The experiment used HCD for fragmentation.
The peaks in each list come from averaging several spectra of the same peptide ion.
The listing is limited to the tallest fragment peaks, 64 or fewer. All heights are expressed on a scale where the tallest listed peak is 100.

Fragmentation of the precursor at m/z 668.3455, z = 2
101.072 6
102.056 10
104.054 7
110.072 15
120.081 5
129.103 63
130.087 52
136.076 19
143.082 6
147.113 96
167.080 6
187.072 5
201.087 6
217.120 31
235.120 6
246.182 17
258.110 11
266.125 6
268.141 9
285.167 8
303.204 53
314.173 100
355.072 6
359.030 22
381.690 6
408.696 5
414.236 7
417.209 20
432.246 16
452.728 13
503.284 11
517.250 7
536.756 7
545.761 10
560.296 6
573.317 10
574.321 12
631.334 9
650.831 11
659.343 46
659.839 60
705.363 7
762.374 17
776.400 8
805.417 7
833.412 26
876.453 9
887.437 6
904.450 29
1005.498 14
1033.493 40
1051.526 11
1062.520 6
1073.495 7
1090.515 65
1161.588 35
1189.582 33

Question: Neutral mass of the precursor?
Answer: (m/z − 1.00728) × 2 = 1334.676 Da.

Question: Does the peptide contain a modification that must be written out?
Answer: No, none.

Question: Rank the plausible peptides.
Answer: {"QRFQAMAAEGVK": "98%"}

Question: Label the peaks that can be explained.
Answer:
- 147.11: y1
- 246.18: y2
- 303.20: y3
- 503.28: y5
- 574.32: y6
- 705.36: y7
- 776.40: y8
- 1051.53: y10
- 285.17: b2
- 560.30: b4
- 631.33: b5
- 762.37: b6
- 381.69: b6²⁺
- 833.41: b7
- 417.21: b7²⁺
- 904.45: b8
- 452.73: b8²⁺
- 1033.49: b9
- 517.25: b9²⁺
- 1090.52: b10
- 545.76: b10²⁺
- 1189.58: b11
- 129.10: y1-H2O
- 130.09: y1-NH3
- 414.24: y4-H2O
- 268.14: b2-NH3
- 408.70: b7-NH3²⁺
- 1073.50: b10-NH3
- 536.76: b10-H2O²⁺
- 101.07: a1
- 805.42: a7
- 876.45: a8
- 1005.50: a9
- 1062.52: a10
- 1161.59: a11
- 659.34: prec-H2O²⁺
- 659.84: prec-NH3²⁺
- 143.08: int AA
- 187.07: int EG
- 201.09: int AE
- 258.11: int AEG
- 102.06: Imm-E
- 104.05: Imm-M
- 120.08: Imm-F

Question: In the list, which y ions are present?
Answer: y1, y2, y3, y5, y6, y7, y8 and y10.

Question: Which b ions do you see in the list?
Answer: b2, b4, b5, b6, b7, b8, b9, b10 and b11.

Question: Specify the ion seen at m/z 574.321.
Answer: At m/z 574.321 the ion is y6, which denotes the last 6 residues (AAEGVK), charge 1+.

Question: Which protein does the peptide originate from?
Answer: FKBP-type 22 kDa peptidyl-prolyl cis-trans isomerase (fklB, P0A9L3), residues 75 to 86.